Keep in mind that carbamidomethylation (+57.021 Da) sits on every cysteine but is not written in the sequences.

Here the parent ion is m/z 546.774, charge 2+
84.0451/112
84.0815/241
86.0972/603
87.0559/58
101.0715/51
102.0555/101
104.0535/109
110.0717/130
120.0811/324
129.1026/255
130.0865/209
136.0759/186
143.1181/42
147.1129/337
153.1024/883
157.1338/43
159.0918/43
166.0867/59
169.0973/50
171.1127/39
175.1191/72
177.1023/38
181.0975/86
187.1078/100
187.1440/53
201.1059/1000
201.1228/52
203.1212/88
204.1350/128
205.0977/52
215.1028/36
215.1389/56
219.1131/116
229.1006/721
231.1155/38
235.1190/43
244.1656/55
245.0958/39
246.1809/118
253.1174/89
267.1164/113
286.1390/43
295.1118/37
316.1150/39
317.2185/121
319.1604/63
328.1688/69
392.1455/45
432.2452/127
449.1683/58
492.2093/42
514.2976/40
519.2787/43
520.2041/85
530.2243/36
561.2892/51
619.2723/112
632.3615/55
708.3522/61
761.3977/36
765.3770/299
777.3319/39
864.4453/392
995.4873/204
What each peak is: y(1) +K at 147.1129, y(2) +V at 246.1809, y(3) +A at 317.2185, y(4) +D at 432.2452, y(5) +E at 561.2892, y(6) +F at 708.3522, y(7) +G at 765.3770, y(8) +V at 864.4453, y(9) +M at 995.4873, b(2) +PM at 229.1006, b(3) +V at 328.1688, y(1)-H2O at 129.1026, y(1)-NH3 at 130.0865, a(2) at 201.1059, internal AV-CO at 143.1181, internal AV at 171.1127, internal GF-CO at 177.1023, internal MV-CO at 203.1212, internal GF at 205.0977, internal MV at 231.1155, internal DAV at 286.1390, internal EDA at 316.1150, internal FED at 392.1455, internal GFED at 449.1683, Imm-E-H2O at 84.0451, Imm-K-NH3 at 84.0815, Imm-E at 102.0555, Imm-M at 104.0535, Imm-F at 120.0811
Candidate: PMVGFEDAVK (0.99)
Chemical formula: C49H77N11O15S
Calculated monoisotopic mass: 1091.5321 Da
Share of listed intensity explained: 59%
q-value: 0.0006
Measured neutral mass: 1091.533 Da
Order taken from the database: none

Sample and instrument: Apparently 1 µg total protein injected on a Q Exactive with a 12 cm column at room temperature; acetic acid may have been used in extraction. The digesting enzyme was trypsin. These are HCD spectra.